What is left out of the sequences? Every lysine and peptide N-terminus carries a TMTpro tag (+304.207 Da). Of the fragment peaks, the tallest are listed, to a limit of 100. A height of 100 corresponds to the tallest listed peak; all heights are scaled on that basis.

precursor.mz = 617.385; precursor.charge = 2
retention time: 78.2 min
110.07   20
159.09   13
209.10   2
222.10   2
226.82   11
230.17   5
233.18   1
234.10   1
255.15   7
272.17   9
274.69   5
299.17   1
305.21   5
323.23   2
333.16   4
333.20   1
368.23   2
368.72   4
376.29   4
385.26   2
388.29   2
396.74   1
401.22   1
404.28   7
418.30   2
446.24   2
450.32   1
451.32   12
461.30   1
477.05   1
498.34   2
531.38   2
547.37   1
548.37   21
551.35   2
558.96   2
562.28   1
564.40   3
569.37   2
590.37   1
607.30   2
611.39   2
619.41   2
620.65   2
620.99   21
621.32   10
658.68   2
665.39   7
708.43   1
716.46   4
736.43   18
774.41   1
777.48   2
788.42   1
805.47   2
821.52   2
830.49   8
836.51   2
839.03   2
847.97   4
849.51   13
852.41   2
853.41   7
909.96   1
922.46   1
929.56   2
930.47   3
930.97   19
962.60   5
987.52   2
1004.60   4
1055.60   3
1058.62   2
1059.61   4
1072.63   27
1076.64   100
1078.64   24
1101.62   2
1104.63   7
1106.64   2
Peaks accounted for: [(255.15, "y(2)-NH3"), (272.17, "y(2)"), (305.21, "cleaved tag"), (368.23, "y(3)-NH3"), (376.29, "a(1)"), (385.26, "y(3)"), (404.28, "b(1)"), (498.34, "y(4)"), (551.35, "b(2)"), (569.37, "y(5)"), (665.39, "b(3)"), (708.43, "a(4)"), (736.43, "b(4)"), (821.52, "a(5)"), (830.49, "y(7)"), (849.51, "b(5)"), (962.60, "b(6)")]
Ranking:
* VFNAIIPR, 99%
Mods: only the fixed ones
Share of listed intensity explained: 19%
Bonds covered: 6 of 7
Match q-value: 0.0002
Residues the ladder does not order: P7-R8

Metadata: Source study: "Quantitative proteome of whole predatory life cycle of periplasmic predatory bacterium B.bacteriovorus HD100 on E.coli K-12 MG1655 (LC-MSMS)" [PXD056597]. The biological source of the sample is Bdellovibrio bacteriovorus HD100. Cell pellets boiled in SDS/DTT, SP3 cleanup, trypsin digestion, TMTpro 18-plex labelling with pooled reference, high-pH reversed-phase prefractionation into 9 pools, nano-LC C18 DDA on Orbitrap with HCD. Sample details: strain: HD100 and K-12 MG1655; material: cell pellet; genotype: wild type; medium: Ca/HEPES buffer. Digestion was done with trypsin. What were the spectra measured on? Orbitrap Fusion Lumos.